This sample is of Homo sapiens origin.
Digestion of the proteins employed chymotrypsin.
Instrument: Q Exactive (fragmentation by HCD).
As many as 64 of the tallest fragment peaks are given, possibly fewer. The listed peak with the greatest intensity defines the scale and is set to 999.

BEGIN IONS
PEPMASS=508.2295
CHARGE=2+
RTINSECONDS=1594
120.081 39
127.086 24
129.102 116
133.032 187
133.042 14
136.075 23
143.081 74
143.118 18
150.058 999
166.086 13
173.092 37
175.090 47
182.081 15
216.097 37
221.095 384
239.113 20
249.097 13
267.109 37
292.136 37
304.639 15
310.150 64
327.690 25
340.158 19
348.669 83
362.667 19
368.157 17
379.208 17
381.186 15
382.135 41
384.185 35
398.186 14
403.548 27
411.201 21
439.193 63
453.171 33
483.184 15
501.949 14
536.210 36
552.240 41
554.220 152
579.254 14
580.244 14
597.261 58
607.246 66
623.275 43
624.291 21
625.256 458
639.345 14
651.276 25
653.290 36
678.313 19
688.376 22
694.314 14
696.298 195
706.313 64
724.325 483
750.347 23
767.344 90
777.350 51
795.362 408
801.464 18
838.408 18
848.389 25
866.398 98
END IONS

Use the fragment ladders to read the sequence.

Charge 2+ and m/z 508.2295 put the neutral mass of the precursor at 1014.444 Da.

y series, C-terminal end first, starting from the mass of water plus a proton (19.018):
y1 150.058: +131.040 = M
y2 221.095: +71.037 = A
y3 292.136: +71.041 = A
y? 706.313: +414.177 = a gap that this step does not resolve
Spacing between the final y ion and MH+: 309.14 = a gap that this step does not resolve

b series, reading in from the N-terminus, initial value a proton (1.007):
b2 173.092: +172.085 = tentatively A + T, order unknown
b3 310.150: +137.058 = H
b4 439.193: +129.043 = E
b5 554.220: +115.027 = D
b6 625.256: +71.036 = A
b7 724.325: +99.069 = V
b8 795.362: +71.037 = A
b9 866.398: +71.036 = A
How far from the last b ion to MH+ minus water? 131.04 = M

From these steps alone: (172.085 Da)HEDAVAAM.

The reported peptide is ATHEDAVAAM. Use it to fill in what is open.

172.085 Da is AT, whose residues add up to 172.085.
Whole peptide: calculated 1014.444 Da, measured 1014.444.

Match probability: 0.99
Fragment assignments: AA internal = 143.081 | y1+ = 150.058 | b2+ = 173.092 | y2+ = 221.095 | TH internal = 239.113 | HE-H2O internal = 249.097 | HE internal = 267.109 | y3+ = 292.136 | b3+ = 310.150 | b7++ = 362.667 | THE internal = 368.157 | HED internal = 382.135 | b8++ = 398.186 | a4+ = 411.201 | b4+ = 439.193 | HEDA internal = 453.171 | THED internal = 483.184 | b5-H2O+ = 536.210 | b5+ = 554.220 | a6+ = 597.261 | b6-H2O+ = 607.246 | b6+ = 625.256 | y7+ = 706.313 | b7+ = 724.325 | b8-H2O+ = 777.350 | b8+ = 795.362 | a9+ = 838.408 | b9-H2O+ = 848.389 | b9+ = 866.398